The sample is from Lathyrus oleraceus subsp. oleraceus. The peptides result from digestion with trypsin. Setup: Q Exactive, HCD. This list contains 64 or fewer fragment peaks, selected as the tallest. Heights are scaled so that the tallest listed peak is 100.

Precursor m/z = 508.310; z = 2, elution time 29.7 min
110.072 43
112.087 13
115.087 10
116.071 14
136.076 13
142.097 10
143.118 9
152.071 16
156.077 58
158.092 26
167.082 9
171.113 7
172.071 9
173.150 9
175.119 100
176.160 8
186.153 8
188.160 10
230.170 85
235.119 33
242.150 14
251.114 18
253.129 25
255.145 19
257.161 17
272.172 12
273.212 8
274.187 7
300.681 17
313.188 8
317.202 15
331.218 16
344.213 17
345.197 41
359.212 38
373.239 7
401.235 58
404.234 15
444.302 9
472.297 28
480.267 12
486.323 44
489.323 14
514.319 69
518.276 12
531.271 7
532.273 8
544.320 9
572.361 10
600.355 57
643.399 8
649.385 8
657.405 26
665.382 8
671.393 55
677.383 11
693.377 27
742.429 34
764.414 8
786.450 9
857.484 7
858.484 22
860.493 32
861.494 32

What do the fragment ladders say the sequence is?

In neutral form, the 2+ precursor at m/z 508.310 has a mass of 1014.605 Da.

y fragments, read from the C-terminus, starting with one water and one proton (19.018):
y1 175.119: +156.101 = R
y2 274.187: +99.068 = V
y? 544.320: +270.133 = a mass that would fit N + R
y? 657.405: +113.085 = L/I
From: last y ion; to: whole peptide (MH+); difference: 358.21 = E with the terminal +229.16

b-ion ladder, read starting at the N-terminus, from a single proton (1.007):
b1 359.212: +358.205 = E with the terminal +229.16
b2 472.297: +113.085 = L/I
b3 600.355: +128.058 = Q
b4 671.393: +71.038 = A
b5 742.429: +71.036 = A
What is left from the last b ion to MH+ less water: 255.17 = a mass that would fit R + V

The matched peptide is [+229.1629]-EIQAAVR, calculated mass 1014.602 Da. Note that the steps do not separate L from I.

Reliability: firm, 99%
Assigned peaks: 112.087 = R-17 immonium, 158.092 = y1-17, 175.119 = y1, 230.170 = cleaved tag, 242.150 = int(AAV), 257.161 = y2-17, 274.187 = y2, 313.188 = int(IQA), 331.218 = a1, 359.212 = b1, 444.302 = a2, 472.297 = b2, 544.320 = y5, 572.361 = a3, 600.355 = b3, 643.399 = a4, 657.405 = y6, 671.393 = b4, 742.429 = b5